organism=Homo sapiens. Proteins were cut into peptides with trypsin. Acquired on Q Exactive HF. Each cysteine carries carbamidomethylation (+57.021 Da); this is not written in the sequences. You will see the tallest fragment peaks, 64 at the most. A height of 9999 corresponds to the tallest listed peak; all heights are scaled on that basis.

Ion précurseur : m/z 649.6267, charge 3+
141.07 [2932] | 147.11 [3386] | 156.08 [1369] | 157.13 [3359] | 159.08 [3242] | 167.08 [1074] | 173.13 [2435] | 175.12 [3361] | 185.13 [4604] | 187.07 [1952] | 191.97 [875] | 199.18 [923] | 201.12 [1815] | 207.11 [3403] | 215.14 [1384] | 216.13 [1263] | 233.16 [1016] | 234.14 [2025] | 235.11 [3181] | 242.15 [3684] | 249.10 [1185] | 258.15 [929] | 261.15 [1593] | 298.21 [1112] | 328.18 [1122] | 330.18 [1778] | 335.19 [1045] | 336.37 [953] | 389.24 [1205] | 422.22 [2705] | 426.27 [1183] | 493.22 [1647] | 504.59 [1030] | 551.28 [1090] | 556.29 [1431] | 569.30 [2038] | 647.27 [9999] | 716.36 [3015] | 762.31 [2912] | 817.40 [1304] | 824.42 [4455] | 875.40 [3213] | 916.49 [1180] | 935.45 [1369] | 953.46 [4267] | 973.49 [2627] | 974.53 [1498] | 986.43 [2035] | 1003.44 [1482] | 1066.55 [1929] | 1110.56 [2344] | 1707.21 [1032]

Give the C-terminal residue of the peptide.
K (lysine).

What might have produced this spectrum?
GEM(ox)M(ox)DLQHGSLFFSTSK 99%

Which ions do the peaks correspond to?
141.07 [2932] ? | 147.11 [3386] y1 | 156.08 [1369] ? | 157.13 [3359] ? | 159.08 [3242] a2 | 167.08 [1074] ? | 173.13 [2435] ? | 175.12 [3361] ? | 185.13 [4604] ? | 187.07 [1952] b2 | 191.97 [875] ? | 199.18 [923] ? | 201.12 [1815] ? | 207.11 [3403] ? | 215.14 [1384] ? | 216.13 [1263] y2-H2O | 233.16 [1016] ? | 234.14 [2025] y2 | 235.11 [3181] ? | 242.15 [3684] ? | 249.10 [1185] ? | 258.15 [929] int GSL | 261.15 [1593] ? | 298.21 [1112] ? | 328.18 [1122] ? | 330.18 [1778] ? | 335.19 [1045] y3 | 336.37 [953] ? | 389.24 [1205] ? | 422.22 [2705] y4 | 426.27 [1183] ? | 493.22 [1647] ? | 504.59 [1030] ? | 551.28 [1090] y5-H2O | 556.29 [1431] ? | 569.30 [2038] y5 | 647.27 [9999] ? | 716.36 [3015] y6 | 762.31 [2912] ? | 817.40 [1304] ? | 824.42 [4455] ? | 875.40 [3213] ? | 916.49 [1180] y8 | 935.45 [1369] ? | 953.46 [4267] ? | 973.49 [2627] y9 | 974.53 [1498] ? | 986.43 [2035] ? | 1003.44 [1482] ? | 1066.55 [1929] ? | 1110.56 [2344] y10 | 1707.21 [1032] ?

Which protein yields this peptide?
L-lactate dehydrogenase C chain (LDHC, P07864), residues 60 to 76.

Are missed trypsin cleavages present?
No, none.